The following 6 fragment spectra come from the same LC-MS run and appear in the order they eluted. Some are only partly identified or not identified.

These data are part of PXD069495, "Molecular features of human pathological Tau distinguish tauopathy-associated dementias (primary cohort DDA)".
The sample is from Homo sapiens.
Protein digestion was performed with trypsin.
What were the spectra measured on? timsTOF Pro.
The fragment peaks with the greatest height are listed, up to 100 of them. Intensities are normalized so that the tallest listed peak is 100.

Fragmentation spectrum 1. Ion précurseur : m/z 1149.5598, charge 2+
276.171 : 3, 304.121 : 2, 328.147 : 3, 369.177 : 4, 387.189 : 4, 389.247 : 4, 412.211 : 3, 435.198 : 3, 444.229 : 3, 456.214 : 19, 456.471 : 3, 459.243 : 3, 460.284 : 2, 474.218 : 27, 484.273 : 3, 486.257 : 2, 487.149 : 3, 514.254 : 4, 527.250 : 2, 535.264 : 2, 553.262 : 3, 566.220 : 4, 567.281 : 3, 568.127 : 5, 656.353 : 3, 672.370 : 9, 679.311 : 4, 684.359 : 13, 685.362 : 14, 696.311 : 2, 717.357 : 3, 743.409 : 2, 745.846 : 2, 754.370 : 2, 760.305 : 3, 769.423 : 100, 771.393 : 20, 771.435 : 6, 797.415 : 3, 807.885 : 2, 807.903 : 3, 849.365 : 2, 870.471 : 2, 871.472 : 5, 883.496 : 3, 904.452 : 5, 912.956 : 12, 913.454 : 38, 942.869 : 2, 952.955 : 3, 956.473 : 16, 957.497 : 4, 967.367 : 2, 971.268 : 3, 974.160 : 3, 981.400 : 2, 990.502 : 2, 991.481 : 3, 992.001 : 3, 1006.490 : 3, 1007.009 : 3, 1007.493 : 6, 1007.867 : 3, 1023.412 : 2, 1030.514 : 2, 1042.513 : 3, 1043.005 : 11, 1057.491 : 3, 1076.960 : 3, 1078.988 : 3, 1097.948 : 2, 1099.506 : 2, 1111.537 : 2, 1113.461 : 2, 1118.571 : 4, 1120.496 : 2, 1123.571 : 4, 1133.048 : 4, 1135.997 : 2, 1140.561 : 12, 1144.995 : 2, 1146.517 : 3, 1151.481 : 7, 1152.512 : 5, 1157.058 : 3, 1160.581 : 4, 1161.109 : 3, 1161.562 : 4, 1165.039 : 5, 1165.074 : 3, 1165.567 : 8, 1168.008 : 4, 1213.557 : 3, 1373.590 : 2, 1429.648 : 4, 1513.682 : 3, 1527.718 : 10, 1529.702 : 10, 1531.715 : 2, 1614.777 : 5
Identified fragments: 276.171 [y2], 369.177 [b4-18], 387.189 [b4], 389.247 [y3], 456.214 [b5-18], 460.284 [y4], 474.218 [b5], 553.262 [b6-18], 672.370 [y6], 684.359 [b7], 769.423 [y7], 771.393 [b8], 807.885 [y15^2+], 870.471 [y8], 904.452 [y17-17^2+], 912.956 [y17^2+], 956.473 [y18^2+], 1007.009 [y19^2+], 1042.513 [y20^2+], 1140.561 [p-18^2+], 1213.557 [b12], 1527.718 [y14], 1529.702 [b15], 1614.777 [y15]
Proposed sequence: DVATSPISPTEN[+0.9840]NTTPPDALTR, moderate / DVATSPISPTENN[+0.9840]TTPPDALTR, very weak
These differ only in where the modification sits.

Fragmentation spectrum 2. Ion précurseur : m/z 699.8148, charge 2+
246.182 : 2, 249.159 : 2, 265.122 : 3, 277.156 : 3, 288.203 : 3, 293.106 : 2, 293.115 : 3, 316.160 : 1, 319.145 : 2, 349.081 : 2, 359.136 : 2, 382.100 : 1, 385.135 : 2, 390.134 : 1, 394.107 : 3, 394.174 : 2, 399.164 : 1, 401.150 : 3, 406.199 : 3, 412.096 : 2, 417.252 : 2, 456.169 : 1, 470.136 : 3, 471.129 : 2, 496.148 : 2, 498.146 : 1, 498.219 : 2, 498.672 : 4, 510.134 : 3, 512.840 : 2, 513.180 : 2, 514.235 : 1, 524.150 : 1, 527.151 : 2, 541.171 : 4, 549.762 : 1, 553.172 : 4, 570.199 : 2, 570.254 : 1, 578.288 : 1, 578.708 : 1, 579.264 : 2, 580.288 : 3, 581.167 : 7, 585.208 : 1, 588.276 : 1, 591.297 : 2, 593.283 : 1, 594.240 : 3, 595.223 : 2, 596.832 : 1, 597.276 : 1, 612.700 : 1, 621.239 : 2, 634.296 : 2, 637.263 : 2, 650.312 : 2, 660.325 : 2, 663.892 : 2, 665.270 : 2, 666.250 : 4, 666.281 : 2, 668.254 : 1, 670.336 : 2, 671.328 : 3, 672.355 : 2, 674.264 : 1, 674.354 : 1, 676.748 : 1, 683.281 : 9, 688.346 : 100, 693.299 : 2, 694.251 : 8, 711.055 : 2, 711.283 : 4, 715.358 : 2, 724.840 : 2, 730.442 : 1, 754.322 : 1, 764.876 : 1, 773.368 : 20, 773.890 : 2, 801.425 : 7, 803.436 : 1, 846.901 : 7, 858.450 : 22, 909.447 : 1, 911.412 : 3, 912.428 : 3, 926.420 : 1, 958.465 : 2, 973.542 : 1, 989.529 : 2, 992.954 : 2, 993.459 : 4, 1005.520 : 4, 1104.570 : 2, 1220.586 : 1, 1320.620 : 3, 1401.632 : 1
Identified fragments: 288.203 [y2], 394.107 [b4], 401.150 [internal PC[+71.0371]E], 417.252 [y3], 470.136 [internal C[+47.9847]GNF], 513.180 [a5], 514.235 [internal IPC[+71.0371]E], 524.150 [b5-17], 541.171 [b5], 580.288 [y10-17^2+], 581.167 [b6-17], 591.297 [y4], 670.336 [y5-18], 671.328 [y5-17], 683.281 [a7], 688.346 [y5], 694.251 [b7-17], 711.283 [b7], 801.425 [y6], 858.450 [y7], 1005.520 [y8]
Proposed sequence: AC[+47.9847]GNFGIPC[+71.0371]ELR, moderate

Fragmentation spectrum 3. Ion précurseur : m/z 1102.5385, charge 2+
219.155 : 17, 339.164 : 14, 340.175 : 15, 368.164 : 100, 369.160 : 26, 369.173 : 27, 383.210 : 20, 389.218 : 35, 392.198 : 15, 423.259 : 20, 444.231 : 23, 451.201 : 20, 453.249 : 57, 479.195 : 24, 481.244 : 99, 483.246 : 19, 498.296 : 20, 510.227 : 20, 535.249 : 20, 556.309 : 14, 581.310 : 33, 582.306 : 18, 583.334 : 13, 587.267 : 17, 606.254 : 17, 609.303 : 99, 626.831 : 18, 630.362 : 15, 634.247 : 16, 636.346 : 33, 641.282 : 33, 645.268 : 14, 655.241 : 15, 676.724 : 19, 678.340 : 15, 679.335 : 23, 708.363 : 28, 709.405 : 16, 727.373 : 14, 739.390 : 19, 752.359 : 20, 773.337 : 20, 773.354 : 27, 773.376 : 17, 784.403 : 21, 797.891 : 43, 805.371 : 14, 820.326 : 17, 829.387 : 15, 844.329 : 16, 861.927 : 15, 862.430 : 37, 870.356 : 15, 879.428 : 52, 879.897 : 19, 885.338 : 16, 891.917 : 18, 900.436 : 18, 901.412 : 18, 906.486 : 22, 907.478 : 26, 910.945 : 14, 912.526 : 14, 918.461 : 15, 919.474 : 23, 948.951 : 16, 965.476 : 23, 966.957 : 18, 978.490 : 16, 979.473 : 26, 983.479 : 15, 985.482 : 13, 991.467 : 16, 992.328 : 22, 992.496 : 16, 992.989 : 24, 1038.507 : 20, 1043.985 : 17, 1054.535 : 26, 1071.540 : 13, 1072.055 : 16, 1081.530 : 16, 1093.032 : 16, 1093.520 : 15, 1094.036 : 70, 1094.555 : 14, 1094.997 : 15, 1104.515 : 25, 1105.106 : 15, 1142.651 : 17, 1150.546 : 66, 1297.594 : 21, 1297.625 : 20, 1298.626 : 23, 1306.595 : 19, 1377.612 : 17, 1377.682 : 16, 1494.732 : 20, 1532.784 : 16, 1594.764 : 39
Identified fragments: 368.164 [b3], 389.218 [internal FIQ], 453.249 [a4], 481.244 [b4], 581.310 [a5], 609.303 [b5], 636.346 [y6], 797.891 [y15^2+], 861.927 [y16^2+], 862.430 [y16^2+ isotope], 879.428 [y8], 906.486 [b8], 918.461 [y17^2+], 978.490 [y9], 983.479 [y18-17^2+], 1093.032 [p-18^2+], 1093.520 [y10], 1150.546 [y11], 1297.594 [y12], 1594.764 [y15]
Proposed sequence: GYFIQPTVFGDVQDGM[+15.9949]TIAK isolated at M+1, strong

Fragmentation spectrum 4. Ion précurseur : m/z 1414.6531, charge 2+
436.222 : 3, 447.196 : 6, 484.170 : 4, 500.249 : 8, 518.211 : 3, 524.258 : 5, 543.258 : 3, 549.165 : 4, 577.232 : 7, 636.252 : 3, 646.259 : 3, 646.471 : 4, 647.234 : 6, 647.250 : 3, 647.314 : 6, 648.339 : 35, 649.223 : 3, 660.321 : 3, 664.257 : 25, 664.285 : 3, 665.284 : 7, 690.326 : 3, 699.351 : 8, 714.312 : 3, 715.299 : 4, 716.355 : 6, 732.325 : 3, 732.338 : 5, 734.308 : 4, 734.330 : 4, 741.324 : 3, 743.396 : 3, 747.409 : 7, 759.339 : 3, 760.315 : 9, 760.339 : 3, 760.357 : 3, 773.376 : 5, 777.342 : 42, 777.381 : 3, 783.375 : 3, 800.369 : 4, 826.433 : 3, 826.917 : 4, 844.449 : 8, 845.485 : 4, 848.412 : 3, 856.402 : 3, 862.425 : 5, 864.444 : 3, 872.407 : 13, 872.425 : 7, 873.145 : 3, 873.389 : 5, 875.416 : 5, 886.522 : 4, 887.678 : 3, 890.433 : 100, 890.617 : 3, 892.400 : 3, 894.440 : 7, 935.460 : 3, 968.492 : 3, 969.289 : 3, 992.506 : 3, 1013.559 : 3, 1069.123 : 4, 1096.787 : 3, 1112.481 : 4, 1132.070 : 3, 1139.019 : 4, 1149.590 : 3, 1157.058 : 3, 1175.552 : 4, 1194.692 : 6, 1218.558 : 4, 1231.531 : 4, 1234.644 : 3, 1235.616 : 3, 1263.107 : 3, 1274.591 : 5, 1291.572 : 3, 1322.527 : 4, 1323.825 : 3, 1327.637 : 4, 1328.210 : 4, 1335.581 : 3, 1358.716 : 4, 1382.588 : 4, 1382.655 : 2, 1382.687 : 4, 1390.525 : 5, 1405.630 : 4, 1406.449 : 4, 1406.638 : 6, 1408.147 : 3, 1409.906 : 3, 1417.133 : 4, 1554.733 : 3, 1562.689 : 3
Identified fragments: 646.259 [b6-18], 647.234 [b6-17], 648.339 [y5], 664.257 [b6], 747.409 [y6], 759.339 [b7-18], 760.315 [b7-17], 777.342 [b7], 826.433 [y7-18], 844.449 [y7], 872.425 [b8-18], 873.389 [b8-17], 890.433 [b8], 1218.558 [y10-17], 1235.616 [y10], 1263.107 [y22^2+], 1274.591 [b12], 1327.637 [y23^2+], 1382.655 [y11], 1405.630 [p-18^2+], 1554.733 [y13]
Proposed sequence: SSEM[+15.9949]NVLIPTEGGDFN[+0.9840]EFPVPEQFK, moderate

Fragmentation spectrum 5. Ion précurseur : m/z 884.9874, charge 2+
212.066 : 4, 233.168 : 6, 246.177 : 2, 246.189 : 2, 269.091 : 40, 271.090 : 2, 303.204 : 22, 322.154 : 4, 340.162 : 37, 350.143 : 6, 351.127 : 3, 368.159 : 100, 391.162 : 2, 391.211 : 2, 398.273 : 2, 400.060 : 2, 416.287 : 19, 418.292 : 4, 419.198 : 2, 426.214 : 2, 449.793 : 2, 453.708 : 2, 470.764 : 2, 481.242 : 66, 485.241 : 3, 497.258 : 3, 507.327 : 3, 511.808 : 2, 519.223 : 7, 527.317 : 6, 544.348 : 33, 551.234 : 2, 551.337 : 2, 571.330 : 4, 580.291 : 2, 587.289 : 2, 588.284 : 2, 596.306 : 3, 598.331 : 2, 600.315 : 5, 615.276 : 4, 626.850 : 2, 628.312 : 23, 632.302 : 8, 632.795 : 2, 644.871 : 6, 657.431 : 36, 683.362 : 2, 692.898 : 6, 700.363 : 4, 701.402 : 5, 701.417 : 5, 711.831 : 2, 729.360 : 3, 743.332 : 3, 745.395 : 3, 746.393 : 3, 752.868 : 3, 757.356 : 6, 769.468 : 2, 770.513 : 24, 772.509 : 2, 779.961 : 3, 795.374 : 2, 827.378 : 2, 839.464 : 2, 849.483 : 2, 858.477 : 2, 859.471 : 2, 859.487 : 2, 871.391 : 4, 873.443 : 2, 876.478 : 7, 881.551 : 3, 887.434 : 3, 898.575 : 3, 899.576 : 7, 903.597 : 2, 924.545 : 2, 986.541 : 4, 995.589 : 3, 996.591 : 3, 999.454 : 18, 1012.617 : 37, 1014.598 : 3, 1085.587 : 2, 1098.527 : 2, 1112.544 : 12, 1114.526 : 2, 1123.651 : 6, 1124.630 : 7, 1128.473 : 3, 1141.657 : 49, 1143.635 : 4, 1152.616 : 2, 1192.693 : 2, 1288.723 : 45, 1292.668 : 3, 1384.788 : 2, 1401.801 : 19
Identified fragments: 212.066 [b2], 246.177 [y2], 269.091 [b3], 303.204 [y3], 340.162 [a4], 350.143 [b4-18], 351.127 [b4-17], 368.159 [b4], 391.162 [internal FEN], 416.287 [y4], 449.793 [y8^2+], 481.242 [b5], 519.223 [internal FENQ], 527.317 [y5-17], 544.348 [y5], 571.330 [y10^2+], 600.315 [a6], 628.312 [b6], 644.871 [y11^2+], 657.431 [y6], 692.898 [y12-17^2+], 701.402 [y12^2+], 729.360 [a7], 757.356 [b7], 770.513 [y7], 871.391 [b8], 876.478 [p-17^2+], 881.551 [y8-17], 898.575 [y8], 995.589 [y9-17], 999.454 [b9], 1012.617 [y9], 1112.544 [b10], 1123.651 [y10-18], 1124.630 [y10-17], 1141.657 [y10], 1288.723 [y11], 1384.788 [y12-17], 1401.801 [y12]
Proposed sequence: N[-17.0265]NGVLFENQLLQIGVK, very weak / NN[-17.0265]GVLFENQLLQIGVK, very weak
These differ only in where the modification sits.

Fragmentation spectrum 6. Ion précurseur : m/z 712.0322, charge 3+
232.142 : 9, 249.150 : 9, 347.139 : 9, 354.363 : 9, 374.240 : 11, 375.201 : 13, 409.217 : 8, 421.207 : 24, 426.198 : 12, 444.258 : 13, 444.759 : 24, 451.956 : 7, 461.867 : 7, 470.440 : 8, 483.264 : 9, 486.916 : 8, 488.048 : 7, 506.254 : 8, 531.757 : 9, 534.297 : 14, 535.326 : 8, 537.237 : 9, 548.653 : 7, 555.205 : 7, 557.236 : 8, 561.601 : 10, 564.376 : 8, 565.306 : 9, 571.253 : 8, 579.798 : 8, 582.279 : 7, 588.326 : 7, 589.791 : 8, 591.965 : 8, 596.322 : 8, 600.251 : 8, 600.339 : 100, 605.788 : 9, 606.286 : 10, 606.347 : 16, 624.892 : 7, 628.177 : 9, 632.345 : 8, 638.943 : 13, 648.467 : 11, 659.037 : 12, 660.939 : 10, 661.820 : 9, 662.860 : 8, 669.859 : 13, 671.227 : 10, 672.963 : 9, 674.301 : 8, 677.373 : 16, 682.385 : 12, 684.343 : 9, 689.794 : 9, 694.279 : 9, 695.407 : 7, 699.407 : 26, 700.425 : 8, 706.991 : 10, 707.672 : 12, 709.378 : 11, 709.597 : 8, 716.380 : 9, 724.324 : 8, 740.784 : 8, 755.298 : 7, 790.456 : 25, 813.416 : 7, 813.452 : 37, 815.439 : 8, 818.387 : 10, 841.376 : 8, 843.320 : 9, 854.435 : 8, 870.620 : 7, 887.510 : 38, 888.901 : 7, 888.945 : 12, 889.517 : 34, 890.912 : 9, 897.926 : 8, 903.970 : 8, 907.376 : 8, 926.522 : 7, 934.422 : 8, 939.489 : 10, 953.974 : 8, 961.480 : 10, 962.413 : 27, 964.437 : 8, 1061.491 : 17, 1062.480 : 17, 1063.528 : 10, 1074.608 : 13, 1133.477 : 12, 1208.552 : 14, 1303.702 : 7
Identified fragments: 374.240 [y3], 375.201 [internal FLN], 600.339 [y5], 682.385 [y6-17], 699.407 [y6], 813.452 [y7], 926.522 [y8], 934.422 [a9], 953.974 [y17^2+], 962.413 [b9], 1061.491 [b10], 1208.552 [b11]
Proposed sequence: NLISPDLGVVFLNVPENLK, carrying an iron(III) ion in place of three protons (+52.911 Da) at an undetermined site, weak